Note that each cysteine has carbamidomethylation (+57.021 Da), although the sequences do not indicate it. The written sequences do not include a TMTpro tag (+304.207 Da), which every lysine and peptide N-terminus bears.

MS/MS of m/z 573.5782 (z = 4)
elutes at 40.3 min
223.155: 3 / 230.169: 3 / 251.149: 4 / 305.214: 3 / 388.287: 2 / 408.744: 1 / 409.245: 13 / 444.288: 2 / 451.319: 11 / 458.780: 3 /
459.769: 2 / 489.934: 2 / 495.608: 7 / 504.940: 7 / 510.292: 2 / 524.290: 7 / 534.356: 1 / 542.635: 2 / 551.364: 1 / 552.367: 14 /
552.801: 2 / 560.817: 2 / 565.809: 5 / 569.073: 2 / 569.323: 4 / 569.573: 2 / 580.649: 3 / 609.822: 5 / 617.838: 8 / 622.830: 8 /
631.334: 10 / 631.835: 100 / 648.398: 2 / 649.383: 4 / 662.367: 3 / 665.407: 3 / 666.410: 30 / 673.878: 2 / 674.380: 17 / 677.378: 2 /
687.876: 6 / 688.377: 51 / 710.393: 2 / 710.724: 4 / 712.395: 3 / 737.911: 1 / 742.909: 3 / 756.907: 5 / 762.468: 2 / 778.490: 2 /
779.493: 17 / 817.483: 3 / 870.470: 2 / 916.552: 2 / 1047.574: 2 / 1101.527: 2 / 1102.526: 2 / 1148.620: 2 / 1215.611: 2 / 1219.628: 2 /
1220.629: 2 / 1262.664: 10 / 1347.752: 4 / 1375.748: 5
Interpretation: RQLDTETNLHLNTK
Reliability: very strong
Other possibilities: nothing close
Theoretical neutral mass: 2290.2890 Da
Precursor mass error: -2.3 ppm
Backbone bonds with an ion: 10 of 13
Protein match: Nucleoprotein TPR (TPR, P12270)
Species: Homo sapiens
Stretches of unproven order: R1-D4
Peaks accounted for: 223.155 is internal LH-CO, 251.149 is internal LH, 305.214 is intact tag, 409.245 is b4 2+, 451.319 is y1, 458.780 is y5 2+, 459.769 is b5 2+, 504.940 is b10 3+, 524.290 is b6 2+, 534.356 is y2-H2O, 542.635 is b11 3+, 552.367 is y2, 565.809 is b7-H2O 2+, 569.073 is p-H2O 4+, 569.323 is p-NH3 4+, 569.573 is p-NH3 4+ 13C, 580.649 is b12 3+, 622.830 is b8-H2O 2+, 631.835 is b8 2+, 648.398 is y3-H2O, 649.383 is y3-NH3, 666.410 is y3, 688.377 is b9 2+, 737.911 is y10 2+, 756.907 is b10 2+, 762.468 is y4-NH3, 779.493 is y4, 817.483 is b4, 870.470 is b12 2+, 916.552 is y5, 1047.574 is b6, 1148.620 is b7, 1262.664 is b8, 1347.752 is a9, 1375.748 is b9

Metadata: The sample was obtained from Homo sapiens. Recorded for this sample: strain: SK-N-BE(2)C; material: cells; medium: DMEM with 10% fetal bovine serum; mixed conditions: Regorafenib vs DMSO vehicle, DHODH shRNA knockdown vs LacZ control; fraction: fraction 7. Digested with trypsin. MS/MS on Orbitrap Fusion Lumos, fragmentation by HCD.